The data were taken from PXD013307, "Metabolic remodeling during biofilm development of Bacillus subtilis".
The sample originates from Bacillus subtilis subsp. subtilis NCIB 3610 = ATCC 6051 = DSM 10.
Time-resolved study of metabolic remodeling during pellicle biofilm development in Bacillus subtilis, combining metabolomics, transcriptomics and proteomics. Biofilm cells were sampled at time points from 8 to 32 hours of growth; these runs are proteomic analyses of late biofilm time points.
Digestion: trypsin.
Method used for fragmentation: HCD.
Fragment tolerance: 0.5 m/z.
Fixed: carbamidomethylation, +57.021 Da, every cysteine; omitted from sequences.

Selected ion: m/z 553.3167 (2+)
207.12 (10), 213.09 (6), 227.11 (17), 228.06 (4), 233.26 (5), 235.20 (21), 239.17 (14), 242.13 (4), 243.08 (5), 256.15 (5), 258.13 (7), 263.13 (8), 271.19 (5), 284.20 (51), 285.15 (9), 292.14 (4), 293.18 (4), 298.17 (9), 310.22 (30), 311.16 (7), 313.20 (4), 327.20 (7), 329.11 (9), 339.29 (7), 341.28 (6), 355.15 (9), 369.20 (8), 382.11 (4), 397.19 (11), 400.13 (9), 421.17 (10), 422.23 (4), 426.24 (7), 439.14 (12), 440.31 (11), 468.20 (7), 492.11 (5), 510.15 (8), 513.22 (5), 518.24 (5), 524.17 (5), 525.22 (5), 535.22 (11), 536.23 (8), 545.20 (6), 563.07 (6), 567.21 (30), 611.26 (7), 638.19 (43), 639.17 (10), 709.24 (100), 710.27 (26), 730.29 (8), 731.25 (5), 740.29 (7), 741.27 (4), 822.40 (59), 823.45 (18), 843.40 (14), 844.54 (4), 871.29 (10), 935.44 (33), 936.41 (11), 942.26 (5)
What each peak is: {"310.22": "y2", "439.14": "y3", "510.15": "y4", "567.21": "y5", "638.19": "y6", "709.24": "y7", "355.15": "y7++", "822.40": "y8", "935.44": "y9", "397.19": "b4", "468.20": "b5", "292.14": "y2-H2O", "421.17": "y3-H2O", "492.11": "y4-H2O", "256.15": "a3", "369.20": "a4", "284.20": "b3 or y5++", "639.17": "y6 M+1", "710.27": "y7 M+1", "823.45": "y8 M+1", "936.41": "y9 M+1"}
Possible peptides:
  AVIIAAGAEYK	99%
Elemental formula: C51H84N12O15
Calculated monoisotopic mass: 1104.6179 Da
Mass error: +0.8 ppm
Matched intensity: 61%
Species: Bacillus subtilis
Stretches of unproven order: A1-V2, Y10-K11